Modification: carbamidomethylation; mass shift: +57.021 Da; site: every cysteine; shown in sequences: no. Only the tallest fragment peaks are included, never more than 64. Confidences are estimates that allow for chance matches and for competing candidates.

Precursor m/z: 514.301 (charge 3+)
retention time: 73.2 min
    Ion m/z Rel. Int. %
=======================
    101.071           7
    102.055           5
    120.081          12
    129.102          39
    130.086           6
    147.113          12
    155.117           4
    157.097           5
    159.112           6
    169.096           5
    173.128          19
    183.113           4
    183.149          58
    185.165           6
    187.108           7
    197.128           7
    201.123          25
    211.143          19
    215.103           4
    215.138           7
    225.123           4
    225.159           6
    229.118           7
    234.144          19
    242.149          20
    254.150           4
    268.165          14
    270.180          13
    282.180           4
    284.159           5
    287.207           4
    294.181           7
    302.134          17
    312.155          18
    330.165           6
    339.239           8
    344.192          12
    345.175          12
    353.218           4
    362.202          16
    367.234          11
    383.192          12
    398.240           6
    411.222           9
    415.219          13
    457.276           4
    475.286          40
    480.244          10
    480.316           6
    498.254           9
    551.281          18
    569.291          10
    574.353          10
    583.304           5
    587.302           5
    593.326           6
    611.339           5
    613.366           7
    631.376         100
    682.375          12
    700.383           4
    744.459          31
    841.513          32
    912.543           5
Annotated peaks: 147.113 y1 +K, 234.144 y2 +S, 362.202 y3 +Q, 475.286 y4 +L, 574.353 y5 +V, 631.376 y6 +G, 744.459 y7 +L, 841.513 y8 +P, 912.543 y9 +A, 201.123 b2 +LS, 415.219 b4 +VD, 700.383 b7 +LTA, 129.102 y1-H2O, 130.086 y1-NH3, 344.192 y3-H2O, 345.175 y3-NH3, 457.276 y4-H2O, 613.366 y6-H2O, 183.113 b2-H2O, 282.180 b3-H2O, 611.339 b6-H2O, 682.375 b7-H2O, 173.128 a2, 157.097 internal GV, 159.112 internal SV-CO, 169.096 internal AP, 183.149 internal PL-CO, 187.108 internal SV, 197.128 internal LT-H2O, 211.143 internal PL, 215.103 internal VD, 215.138 internal LT, 229.118 internal DL, 242.149 internal LQ, 268.165 internal PLG, 270.180 internal LGV, 302.134 internal SVD, 312.155 internal DLT-H2O, 330.165 internal DLT, 367.234 internal PLGV, 398.240 internal GVLQ, 480.316 internal PLGVL, 101.071 imm Q
Top candidate: LSVDLTAPLGVLQSK
Conf.: 0.99
Mods: none
Chemical formula: C69H121N17O22
Explained intensity: 81%
Bond coverage: 11 of 14
Protein match: Myb-binding protein 1A (Mybbp1a, Q7TPV4)
Protein's organism: Mus musculus
Observed mass: 1539.881 Da
Order not fixed by the main ion series: L1-S2, V3-D4, L5-T6

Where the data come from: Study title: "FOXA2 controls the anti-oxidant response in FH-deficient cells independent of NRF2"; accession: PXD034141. The sample was prepared from Mus musculus. enzyme=trypsin. Acquired on Q Exactive HF with HCD.